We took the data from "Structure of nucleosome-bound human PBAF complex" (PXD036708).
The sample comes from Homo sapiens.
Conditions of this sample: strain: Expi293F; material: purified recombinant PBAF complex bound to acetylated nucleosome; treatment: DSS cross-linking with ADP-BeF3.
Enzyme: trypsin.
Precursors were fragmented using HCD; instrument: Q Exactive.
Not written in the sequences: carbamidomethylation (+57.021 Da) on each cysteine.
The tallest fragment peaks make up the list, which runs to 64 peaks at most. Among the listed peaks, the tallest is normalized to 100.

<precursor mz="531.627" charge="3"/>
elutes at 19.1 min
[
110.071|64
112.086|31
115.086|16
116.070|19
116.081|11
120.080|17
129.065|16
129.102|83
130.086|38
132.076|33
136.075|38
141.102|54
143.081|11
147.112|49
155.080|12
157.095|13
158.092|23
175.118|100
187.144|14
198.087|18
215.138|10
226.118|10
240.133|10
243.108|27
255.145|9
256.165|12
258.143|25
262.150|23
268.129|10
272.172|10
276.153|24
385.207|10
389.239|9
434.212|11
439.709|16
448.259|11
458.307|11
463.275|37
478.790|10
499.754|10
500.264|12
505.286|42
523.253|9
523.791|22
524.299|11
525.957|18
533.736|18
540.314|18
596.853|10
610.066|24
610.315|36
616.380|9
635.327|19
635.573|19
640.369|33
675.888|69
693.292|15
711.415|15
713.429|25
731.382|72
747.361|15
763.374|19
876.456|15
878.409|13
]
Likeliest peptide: unassigned